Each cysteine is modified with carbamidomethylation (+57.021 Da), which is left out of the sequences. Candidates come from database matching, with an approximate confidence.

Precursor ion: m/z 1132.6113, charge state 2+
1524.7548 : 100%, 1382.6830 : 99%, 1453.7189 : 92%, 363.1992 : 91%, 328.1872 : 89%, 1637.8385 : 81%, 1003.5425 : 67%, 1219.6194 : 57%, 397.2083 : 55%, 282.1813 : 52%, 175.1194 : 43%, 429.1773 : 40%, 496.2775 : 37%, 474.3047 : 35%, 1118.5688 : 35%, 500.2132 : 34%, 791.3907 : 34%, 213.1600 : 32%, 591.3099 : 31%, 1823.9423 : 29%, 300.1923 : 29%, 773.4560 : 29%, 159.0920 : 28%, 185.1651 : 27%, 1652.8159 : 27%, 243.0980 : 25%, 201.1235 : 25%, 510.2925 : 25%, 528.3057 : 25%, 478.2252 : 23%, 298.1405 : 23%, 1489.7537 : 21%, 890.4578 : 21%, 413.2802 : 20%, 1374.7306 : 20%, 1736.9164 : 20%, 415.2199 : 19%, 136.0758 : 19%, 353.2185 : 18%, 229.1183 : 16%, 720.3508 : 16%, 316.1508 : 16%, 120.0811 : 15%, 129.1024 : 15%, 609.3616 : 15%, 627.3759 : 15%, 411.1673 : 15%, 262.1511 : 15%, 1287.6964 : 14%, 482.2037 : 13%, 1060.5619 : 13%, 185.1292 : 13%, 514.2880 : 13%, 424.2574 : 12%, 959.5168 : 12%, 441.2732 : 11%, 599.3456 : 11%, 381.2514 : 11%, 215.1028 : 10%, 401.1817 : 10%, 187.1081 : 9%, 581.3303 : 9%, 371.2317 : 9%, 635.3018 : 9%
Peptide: IVDISVLAAYTDIVAEIDTSR, 99%
Error: +5.9 ppm; Backbone bonds with an ion: 19 of 20; Source protein: TPR domain protein (TDE_2672, Q73JA3); Taxon: Treponema denticola; Precursor neutral mass: 2263.208 Da; Order not shown by the fragments: I1-V2
Interpreted peaks: 136.0758 [Imm-Y], 175.1194 [y1], 185.1292 [internal LA], 185.1651 [a2], 187.1081 [internal SV], 201.1235 [internal IS], 213.1600 [b2], 215.1028 [internal VD], 229.1183 [internal DI], 262.1511 [y2], 298.1405 [internal DIS-H2O], 300.1923 [a3], 316.1508 [internal DIS], 328.1872 [b3], 363.1992 [y3], 371.2317 [internal SVLA], 415.2199 [internal VDIS], 441.2732 [b4], 478.2252 [y4], 510.2925 [b5-H2O], 528.3057 [b5], 591.3099 [y5], 609.3616 [b6-H2O], 627.3759 [b6], 720.3508 [y6], 791.3907 [y7], 890.4578 [y8], 1003.5425 [y9], 1118.5688 [y10], 1219.6194 [y11], 1382.6830 [y12], 1453.7189 [y13], 1524.7548 [y14], 1637.8385 [y15], 1736.9164 [y16], 1823.9423 [y17]

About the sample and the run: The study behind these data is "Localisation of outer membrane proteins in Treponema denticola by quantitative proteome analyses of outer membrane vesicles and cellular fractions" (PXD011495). The biological material was derived from Treponema denticola ATCC 35405. Experimental condition: strain: ATCC 35405. The peptides result from digestion with trypsin. Acquisition details: instrument Q Exactive, fragmentation HCD.